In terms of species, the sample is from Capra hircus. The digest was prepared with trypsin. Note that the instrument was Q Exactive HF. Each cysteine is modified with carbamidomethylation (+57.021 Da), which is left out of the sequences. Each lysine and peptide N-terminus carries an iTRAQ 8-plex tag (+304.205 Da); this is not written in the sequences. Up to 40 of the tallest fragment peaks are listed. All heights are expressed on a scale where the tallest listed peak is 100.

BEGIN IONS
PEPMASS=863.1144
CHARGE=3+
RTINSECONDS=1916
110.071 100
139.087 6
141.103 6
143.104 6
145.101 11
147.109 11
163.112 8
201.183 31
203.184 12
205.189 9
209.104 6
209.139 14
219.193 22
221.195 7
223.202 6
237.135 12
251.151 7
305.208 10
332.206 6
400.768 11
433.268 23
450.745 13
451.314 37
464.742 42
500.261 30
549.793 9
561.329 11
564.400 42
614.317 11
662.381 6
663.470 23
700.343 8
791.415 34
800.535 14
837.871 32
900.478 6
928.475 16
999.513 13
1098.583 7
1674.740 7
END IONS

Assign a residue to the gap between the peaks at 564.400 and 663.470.
The spacing of 99.070 matches valine (V), whose residue mass is 99.068.

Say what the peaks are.
451.314  y1
564.400  y2
663.470  y3
800.535  y4
400.768  y4 2+
433.268  b1
561.329  b2
662.381  b3
791.415  b4
928.475  b5
464.742  b5 2+
999.513  b6
500.261  b6 2+
1098.583  b7
549.793  b7 2+
614.317  b8 2+
700.343  b10 2+
1674.740  b12
837.871  b12 2+
900.478  a5
209.104  int HA
209.139  int HV-CO
237.135  int HV
251.151  int IH
110.071  immonium H

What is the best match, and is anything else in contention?
QQTEHAVEGDCDIHVLK
Posterior probability: 0.99

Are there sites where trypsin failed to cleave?
No, none.

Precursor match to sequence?
Theoretical m/z = 863.1180, thus error = -4.2 ppm.

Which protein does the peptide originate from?
Alpha-2-HS-glycoprotein (AHSG, A0A452FH78), residues 104 to 120.

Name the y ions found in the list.
y1, y2, y3 and y4.